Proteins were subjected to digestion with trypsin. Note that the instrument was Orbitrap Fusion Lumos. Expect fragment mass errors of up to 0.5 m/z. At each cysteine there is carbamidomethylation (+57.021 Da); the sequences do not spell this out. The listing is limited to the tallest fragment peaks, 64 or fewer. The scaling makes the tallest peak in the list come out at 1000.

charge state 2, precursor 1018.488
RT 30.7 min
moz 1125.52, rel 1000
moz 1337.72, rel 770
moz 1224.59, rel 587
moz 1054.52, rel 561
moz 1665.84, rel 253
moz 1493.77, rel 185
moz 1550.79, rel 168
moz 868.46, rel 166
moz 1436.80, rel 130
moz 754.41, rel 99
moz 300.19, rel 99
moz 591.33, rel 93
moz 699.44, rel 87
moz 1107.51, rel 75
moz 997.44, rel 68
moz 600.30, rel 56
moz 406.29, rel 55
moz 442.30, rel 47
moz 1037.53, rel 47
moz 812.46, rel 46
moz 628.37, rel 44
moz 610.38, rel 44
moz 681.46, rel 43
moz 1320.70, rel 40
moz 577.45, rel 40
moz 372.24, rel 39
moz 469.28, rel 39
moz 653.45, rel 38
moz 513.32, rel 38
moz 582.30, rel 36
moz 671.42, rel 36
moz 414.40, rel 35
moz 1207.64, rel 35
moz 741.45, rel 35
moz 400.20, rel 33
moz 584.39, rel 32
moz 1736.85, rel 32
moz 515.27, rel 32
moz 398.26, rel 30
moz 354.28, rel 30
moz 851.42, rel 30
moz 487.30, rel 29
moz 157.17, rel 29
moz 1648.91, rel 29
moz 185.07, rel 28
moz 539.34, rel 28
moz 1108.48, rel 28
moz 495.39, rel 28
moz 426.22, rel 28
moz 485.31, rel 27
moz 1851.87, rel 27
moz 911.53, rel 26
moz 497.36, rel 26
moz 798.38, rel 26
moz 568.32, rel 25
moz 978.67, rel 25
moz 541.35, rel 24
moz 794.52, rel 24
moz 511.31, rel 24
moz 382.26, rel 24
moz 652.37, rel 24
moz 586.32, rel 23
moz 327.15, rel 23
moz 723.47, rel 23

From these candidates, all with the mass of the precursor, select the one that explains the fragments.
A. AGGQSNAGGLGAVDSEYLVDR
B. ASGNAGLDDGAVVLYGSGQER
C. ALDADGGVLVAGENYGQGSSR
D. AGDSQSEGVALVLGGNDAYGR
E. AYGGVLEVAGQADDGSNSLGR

C, namely ALDADGGVLVAGENYGQGSSR.

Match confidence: 0.99
Annotation: [(185.07, "b2"), (300.19, "b3"), (406.29, "y4"), (469.28, "b5-17"), (515.27, "a6"), (582.30, "b7-18"), (591.33, "y6"), (600.30, "b7"), (671.42, "a8"), (681.46, "b8-18"), (699.44, "b8"), (754.41, "y7"), (794.52, "b9-18"), (812.46, "b9"), (851.42, "y8-17"), (868.46, "y8"), (911.53, "b10"), (997.44, "y9"), (1037.53, "y10-17"), (1054.52, "y10"), (1107.51, "y11-18"), (1125.52, "y11"), (1207.64, "y12-17"), (1224.59, "y12"), (1320.70, "y13-17"), (1337.72, "y13"), (1436.80, "y14"), (1493.77, "y15"), (1550.79, "y16"), (1665.84, "y17"), (1736.85, "y18"), (1851.87, "y19")]